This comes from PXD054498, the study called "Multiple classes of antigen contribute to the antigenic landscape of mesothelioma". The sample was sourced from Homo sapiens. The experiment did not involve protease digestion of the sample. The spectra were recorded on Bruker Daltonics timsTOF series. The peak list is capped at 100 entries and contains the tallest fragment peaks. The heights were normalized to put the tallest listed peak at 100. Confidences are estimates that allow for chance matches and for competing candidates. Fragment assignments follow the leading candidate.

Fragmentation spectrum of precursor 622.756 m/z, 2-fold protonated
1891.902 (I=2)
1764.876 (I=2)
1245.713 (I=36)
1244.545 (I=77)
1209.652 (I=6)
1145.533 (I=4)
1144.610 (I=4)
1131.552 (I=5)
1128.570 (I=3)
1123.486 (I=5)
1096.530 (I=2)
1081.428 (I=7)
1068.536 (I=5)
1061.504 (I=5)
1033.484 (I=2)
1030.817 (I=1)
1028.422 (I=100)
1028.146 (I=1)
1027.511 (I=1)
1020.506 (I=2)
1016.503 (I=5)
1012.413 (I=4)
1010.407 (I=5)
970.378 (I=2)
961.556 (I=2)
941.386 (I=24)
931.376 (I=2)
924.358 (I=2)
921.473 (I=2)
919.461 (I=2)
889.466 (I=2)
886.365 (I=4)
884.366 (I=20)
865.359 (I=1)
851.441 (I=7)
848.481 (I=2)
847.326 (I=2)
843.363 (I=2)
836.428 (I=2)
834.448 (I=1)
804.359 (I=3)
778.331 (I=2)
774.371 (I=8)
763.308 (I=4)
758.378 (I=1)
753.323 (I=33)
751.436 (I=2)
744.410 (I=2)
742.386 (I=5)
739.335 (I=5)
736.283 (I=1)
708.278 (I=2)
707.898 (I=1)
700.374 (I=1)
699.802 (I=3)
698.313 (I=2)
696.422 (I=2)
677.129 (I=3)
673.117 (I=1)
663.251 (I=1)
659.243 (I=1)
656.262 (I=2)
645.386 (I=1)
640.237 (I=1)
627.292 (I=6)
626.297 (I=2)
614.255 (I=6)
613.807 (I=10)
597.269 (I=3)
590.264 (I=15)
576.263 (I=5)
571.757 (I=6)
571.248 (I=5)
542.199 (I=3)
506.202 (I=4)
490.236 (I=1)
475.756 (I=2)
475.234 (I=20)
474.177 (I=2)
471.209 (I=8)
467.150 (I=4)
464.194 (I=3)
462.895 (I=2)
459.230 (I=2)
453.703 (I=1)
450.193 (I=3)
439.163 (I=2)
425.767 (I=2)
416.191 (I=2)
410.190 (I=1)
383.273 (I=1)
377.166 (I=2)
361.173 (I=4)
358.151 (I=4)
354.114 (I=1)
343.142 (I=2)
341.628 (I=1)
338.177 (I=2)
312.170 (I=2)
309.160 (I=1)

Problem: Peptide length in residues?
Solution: Number of residues: 10.

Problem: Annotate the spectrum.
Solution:
m/z 338.177: y2
m/z 475.234: y3
m/z 590.264: y4
m/z 753.323: y5
m/z 377.166: y5^2
m/z 884.366: y6
m/z 941.386: y7
m/z 471.209: y7^2
m/z 1028.422: y8
m/z 571.248: y9^2
m/z 736.283: y5-17
m/z 924.358: y7-17
m/z 1010.407: y8-18
m/z 506.202: y8-17^2
m/z 1123.486: y9-18
m/z 343.142: b4-18
m/z 474.177: b5-18
m/z 614.255: precursor-17^2
m/z 439.163: internal SGMY
m/z 467.150: internal GMYD
m/z 571.757: y9^2 iso1

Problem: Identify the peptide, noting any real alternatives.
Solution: CLSGMYDHRY
Estimated confidence: 99%

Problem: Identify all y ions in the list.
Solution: y2, y3, y4, y5, y6, y7, y8 and y9.